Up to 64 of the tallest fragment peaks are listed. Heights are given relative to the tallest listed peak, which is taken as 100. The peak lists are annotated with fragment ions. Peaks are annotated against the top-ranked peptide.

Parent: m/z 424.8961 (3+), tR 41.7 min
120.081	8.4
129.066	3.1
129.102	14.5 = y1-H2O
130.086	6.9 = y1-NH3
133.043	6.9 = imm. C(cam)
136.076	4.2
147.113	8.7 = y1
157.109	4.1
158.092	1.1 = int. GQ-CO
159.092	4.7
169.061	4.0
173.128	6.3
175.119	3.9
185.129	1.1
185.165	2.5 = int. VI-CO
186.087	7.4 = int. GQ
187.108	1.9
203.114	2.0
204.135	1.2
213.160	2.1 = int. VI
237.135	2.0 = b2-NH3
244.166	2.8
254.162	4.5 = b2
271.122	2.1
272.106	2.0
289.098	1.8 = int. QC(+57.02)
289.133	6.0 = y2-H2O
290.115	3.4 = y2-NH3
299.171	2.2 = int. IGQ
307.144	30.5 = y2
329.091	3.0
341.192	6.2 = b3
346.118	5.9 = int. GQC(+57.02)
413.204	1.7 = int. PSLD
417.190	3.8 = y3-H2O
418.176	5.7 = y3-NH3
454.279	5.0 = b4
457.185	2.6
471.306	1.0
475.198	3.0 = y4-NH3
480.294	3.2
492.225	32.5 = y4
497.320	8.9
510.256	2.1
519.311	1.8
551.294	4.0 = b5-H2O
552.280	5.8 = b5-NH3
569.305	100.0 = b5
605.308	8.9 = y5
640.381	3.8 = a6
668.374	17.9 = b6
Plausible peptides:
  RPSLDVIGQC(+57.02)K (prob. 99%)
Modified residues: carbamidomethylation on C10
Chemical formula: C53H93N17O17S
Theoretical neutral mass: 1271.6656 Da
Intensity explained: 80%
Cleavages seen: 8 of 10
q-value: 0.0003
Measured neutral mass: 1271.666 Da
Residues whose order the peaks leave open: R1-P2, G8-Q9

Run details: Cleaved with trypsin. How were the spectra acquired? On Q Exactive, using HCD.